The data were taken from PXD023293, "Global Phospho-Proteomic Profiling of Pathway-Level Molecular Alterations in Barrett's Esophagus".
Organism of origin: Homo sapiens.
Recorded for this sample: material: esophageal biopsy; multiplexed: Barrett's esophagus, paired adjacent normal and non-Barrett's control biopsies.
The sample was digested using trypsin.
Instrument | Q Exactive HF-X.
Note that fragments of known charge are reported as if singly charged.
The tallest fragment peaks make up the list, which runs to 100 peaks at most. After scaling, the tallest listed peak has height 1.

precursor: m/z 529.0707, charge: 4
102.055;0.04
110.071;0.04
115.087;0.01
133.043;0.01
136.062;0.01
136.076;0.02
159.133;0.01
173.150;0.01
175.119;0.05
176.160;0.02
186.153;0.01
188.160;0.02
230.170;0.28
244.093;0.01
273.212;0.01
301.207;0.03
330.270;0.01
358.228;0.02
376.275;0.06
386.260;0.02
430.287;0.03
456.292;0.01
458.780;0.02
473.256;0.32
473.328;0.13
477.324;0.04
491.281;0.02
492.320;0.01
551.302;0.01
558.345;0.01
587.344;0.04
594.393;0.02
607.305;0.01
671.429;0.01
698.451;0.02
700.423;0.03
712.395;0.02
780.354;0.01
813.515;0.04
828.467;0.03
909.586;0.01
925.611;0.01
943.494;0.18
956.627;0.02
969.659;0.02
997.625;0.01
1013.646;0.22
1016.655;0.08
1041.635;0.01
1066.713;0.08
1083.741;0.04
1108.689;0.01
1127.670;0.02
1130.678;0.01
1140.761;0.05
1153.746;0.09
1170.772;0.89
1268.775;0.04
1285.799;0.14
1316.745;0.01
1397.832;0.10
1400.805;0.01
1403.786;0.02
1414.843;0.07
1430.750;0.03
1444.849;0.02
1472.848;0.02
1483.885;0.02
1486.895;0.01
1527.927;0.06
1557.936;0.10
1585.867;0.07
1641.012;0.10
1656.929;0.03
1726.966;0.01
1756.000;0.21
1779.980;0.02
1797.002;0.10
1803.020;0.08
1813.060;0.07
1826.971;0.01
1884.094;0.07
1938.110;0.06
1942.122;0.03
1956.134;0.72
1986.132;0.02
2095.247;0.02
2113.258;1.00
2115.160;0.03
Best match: (tmt)-AGDLLEDSPK(tmt)RPK(tmt) (0.99)
Mods: a TMT 6/10/11-plex tag on the N-terminus, a TMT 6/10/11-plex tag on K10 and a TMT 6/10/11-plex tag on K13 | Elemental formula: C85[13C]12H164N21[15N]3O27 | Calculated mass: 2112.2511 Da | Precursor mass error: +1.2 ppm | Matched intensity: 56% | Backbone bonds with an ion: 10 of 12 | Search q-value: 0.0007 | Protein's organism: Homo sapiens
Fragment annotation:
102.055 Imm-E
230.170 whole tag
273.212 a1
301.207 b1
358.228 b2
376.275 y1
473.256 b3
473.328 y2
698.451 internal SPK(tmt)R
828.467 b6
943.494 b7
969.659 y4-NH3
1066.713 y5-NH3
1083.741 y5
1153.746 y6-NH3
1170.772 y6
1268.775 y7-NH3
1285.799 y7
1414.843 y8
1527.927 y9
1641.012 y10
1813.060 y12
2113.258 precursor